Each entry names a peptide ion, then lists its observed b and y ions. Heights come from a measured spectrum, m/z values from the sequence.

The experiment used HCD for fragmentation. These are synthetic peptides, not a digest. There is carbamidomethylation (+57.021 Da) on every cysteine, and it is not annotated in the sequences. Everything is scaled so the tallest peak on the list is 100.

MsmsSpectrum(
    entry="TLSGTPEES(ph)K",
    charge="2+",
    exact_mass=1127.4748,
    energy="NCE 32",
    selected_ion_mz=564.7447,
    mz=[147.113, 215.139, 302.171, 314.111, 359.193, 460.240, 514.221, 669.249, 770.297, 827.318, 914.350],
    h=[11, 74, 8, 6, 2, 2, 3, 61, 7, 18, 100],
    annotation=["y1", "b2", "b3", "y2", "b4", "b5", "y9^2", "y5", "y6", "y7", "y8"]
)

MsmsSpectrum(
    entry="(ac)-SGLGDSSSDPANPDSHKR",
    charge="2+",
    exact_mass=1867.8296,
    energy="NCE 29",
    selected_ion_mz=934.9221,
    mz=[175.119, 300.155, 303.214, 357.177, 440.273, 472.204, 511.262, 527.305, 559.236, 568.776, 612.292, 642.332, 646.268, 655.808, 699.324, 739.385, 756.837, 785.348, 841.890, 848.327, 853.427, 870.401, 924.465, 945.380, 1016.417, 1021.517, 1136.544, 1223.576, 1310.608, 1397.640, 1512.667, 1569.689, 1694.725],
    h=[19, 31, 9, 12, 7, 15, 49, 34, 18, 2, 4, 3, 3, 5, 27, 66, 3, 9, 4, 3, 16, 9, 4, 1, 2, 100, 8, 9, 8, 5, 2, 6, 2],
    annotation=["y1", "b3", "y2", "b4", "y3", "b5", "y9^2", "y4", "b6", "y10^2", "y11^2", "y5", "b7", "y12^2", "y13^2", "y6", "y14^2", "y15^2", "y16^2", "b9", "y7", "y17^2", "y8", "b10", "b11", "y9", "y10", "y11", "y12", "y13", "y14", "y15", "b17"]
)

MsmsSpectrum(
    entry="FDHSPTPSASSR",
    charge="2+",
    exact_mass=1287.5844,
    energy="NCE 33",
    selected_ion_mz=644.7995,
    mz=[175.119, 262.151, 263.103, 400.162, 445.222, 487.194, 507.252, 513.752, 571.265, 604.305, 705.353, 802.405, 889.437, 1026.496],
    h=[4, 1, 1, 29, 2, 22, 2, 16, 2, 13, 5, 100, 41, 2],
    annotation=["y1", "y2", "b2", "b3", "y9^2", "b4", "y5", "y10^2", "y11^2", "y6", "y7", "y8", "y9", "y10"]
)

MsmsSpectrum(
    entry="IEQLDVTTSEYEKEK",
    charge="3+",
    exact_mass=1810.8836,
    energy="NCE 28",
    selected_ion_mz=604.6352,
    mz=[147.113, 243.134, 276.155, 348.682, 371.193, 404.250, 413.203, 456.719, 484.277, 507.243, 533.293, 557.767, 599.304, 607.301, 664.814, 696.356, 698.372, 721.357, 785.386, 799.420, 825.399, 833.396, 849.907, 912.431, 1013.479, 1114.526, 1116.542, 1213.595, 1328.622, 1441.706],
    h=[12, 100, 11, 4, 35, 18, 2, 10, 4, 14, 11, 34, 12, 27, 43, 22, 6, 70, 92, 1, 13, 2, 78, 33, 31, 43, 2, 11, 20, 6],
    annotation=["y1", "b2", "y2", "y5^2", "b3", "y3", "y6^2", "y7^2", "b4", "y8^2", "y4", "y9^2", "b5", "y10^2", "y11^2", "y5", "b6", "y12^2", "y13^2", "b7", "y6", "b14^2", "y14^2", "y7", "y8", "y9", "b10", "y10", "y11", "y12"]
)

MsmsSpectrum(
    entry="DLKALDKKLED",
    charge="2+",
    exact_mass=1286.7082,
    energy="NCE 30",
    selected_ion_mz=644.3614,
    mz=[134.045, 229.118, 263.087, 357.213, 376.171, 428.250, 456.779, 513.321, 530.306, 541.334, 577.843, 586.848, 632.361, 656.361, 747.388, 784.456, 860.472, 912.551, 931.509, 1025.635, 1059.604],
    h=[6, 9, 13, 15, 8, 38, 6, 34, 97, 16, 82, 100, 30, 24, 26, 7, 32, 15, 72, 14, 8],
    annotation=["y1", "b2", "y2", "b3", "y3", "b4", "b8^2", "b9^2", "y9^2", "b5", "b10^2", "y10^2", "y5", "b6", "y6", "b7", "y7", "b8", "y8", "b9", "y9"]
)

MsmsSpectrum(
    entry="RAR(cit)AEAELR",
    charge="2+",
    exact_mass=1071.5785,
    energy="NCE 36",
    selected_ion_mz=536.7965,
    mz=[175.119, 228.146, 288.203, 385.231, 417.246, 456.268, 488.283, 585.310, 617.325, 656.347, 688.362, 785.390, 898.474, 916.485],
    h=[39, 3, 100, 1, 1, 2, 13, 9, 6, 7, 12, 29, 4, 3],
    annotation=["y1", "b2", "y2", "b3", "y3", "b4", "y4", "b5", "y5", "b6", "y6", "b7", "b8", "y8"]
)

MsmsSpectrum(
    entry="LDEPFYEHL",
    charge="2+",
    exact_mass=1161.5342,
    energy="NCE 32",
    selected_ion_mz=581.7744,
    mz=[229.118, 269.161, 354.671, 358.161, 398.203, 403.198, 455.214, 561.267, 708.335, 805.388, 934.430, 1031.447, 1049.457],
    h=[100, 48, 6, 15, 22, 38, 1, 29, 22, 67, 7, 2, 15],
    annotation=["b2", "y2", "y5^2", "b3", "y3", "y6^2", "b4", "y4", "y5", "y6", "y7", "b8", "y8"]
)